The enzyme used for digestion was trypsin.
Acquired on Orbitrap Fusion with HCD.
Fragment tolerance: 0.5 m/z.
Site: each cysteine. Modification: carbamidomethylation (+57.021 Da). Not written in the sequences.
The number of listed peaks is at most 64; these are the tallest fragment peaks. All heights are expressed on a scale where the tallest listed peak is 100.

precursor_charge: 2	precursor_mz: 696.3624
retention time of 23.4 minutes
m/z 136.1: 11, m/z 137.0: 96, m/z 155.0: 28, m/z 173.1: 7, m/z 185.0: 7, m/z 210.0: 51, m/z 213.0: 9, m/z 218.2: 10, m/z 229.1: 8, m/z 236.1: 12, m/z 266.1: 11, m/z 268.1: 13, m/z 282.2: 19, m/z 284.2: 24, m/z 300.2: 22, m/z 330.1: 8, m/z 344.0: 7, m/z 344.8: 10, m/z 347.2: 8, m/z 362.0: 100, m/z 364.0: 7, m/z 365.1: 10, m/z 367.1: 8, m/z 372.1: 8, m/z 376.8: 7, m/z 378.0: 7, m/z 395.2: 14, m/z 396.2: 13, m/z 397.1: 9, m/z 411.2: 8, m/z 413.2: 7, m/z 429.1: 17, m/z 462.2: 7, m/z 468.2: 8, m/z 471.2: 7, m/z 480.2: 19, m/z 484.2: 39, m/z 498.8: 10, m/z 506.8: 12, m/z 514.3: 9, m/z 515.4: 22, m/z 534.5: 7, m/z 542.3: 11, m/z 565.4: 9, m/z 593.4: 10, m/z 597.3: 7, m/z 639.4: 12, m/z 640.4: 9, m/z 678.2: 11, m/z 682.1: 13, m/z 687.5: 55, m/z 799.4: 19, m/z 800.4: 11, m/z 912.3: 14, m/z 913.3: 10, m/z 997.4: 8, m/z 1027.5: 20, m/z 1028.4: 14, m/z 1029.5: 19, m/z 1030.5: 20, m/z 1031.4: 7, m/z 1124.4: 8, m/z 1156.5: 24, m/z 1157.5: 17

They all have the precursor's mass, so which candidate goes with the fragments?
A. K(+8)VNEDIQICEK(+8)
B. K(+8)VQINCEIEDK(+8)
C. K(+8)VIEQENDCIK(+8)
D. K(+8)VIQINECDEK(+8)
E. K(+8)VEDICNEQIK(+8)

E
Counting the matched b and y ions gives 5 for A, 6 for B, 5 for C, 5 for D and 16 for E.

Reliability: 99%
Assigned peaks: 137.0 y1-H2O | 687.5 p-H2O²⁺ | 155.0 y1 | 1156.5 y9 | 1027.5 y8 | 480.2 b4 | 799.4 y6 | 1157.5 y9 M+1 | 912.3 y7 | 1028.4 y8 M+1 | 268.1 y2 | 639.4 y5 | 236.1 b2 | 800.4 y6 M+1 | 498.8 b8²⁺ | 365.1 b3 | 593.4 b5 | 218.2 b2-H2O | 913.3 y7 M+1 | 514.3 y8²⁺ | 347.2 b3-H2O | 1124.4 b9 | 462.2 b4-H2O